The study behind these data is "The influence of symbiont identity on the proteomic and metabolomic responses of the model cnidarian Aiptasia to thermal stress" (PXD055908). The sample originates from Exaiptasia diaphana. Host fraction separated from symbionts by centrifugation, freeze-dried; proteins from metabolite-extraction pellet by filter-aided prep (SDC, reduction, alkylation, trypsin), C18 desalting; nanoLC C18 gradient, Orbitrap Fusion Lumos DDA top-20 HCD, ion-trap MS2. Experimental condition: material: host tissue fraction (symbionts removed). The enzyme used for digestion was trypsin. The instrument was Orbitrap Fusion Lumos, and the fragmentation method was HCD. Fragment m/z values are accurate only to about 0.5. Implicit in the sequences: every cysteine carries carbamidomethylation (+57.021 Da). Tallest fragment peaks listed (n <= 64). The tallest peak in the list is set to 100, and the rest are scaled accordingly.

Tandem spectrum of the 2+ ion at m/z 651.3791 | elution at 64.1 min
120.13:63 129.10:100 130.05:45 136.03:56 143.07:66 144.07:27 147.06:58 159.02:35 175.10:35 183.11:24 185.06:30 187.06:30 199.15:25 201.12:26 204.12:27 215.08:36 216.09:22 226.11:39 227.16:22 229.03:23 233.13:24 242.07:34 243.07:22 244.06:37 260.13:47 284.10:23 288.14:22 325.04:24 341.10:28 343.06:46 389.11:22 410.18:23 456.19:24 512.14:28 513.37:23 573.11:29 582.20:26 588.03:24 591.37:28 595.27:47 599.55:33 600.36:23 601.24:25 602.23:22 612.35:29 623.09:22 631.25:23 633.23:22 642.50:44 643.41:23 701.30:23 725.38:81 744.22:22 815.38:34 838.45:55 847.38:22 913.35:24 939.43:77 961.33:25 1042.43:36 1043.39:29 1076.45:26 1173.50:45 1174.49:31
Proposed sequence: KPDFLQLAELK
Confidence in the match: 99%
Elemental formula: C61H100N14O17; Error: +3.5 ppm; Share of listed intensity explained: 31%; Backbone bonds with an ion: 7 of 10; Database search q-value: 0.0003; Protein: Uncharacterized protein (A0A913XXC0); Location: 47-57; Protein's organism: Exaiptasia diaphana; Precursor neutral mass: 1300.744 Da; Stretches of unproven order: F4-L5, Q6-A8
Annotated peaks: 120.13 [imm. F], 129.10 [y1-H2O], 147.06 [y1], 226.11 [b2], 242.07 [y2-H2O], 260.13 [y2], 341.10 [b3], 389.11 [y3], 601.24 [b5], 642.50 [prec-H2O(2+)], 701.30 [y6], 913.35 [b8], 1042.43 [b9], 1043.39 [b9 M+1], 1076.45 [y9], 1173.50 [y10], 1174.49 [y10 M+1]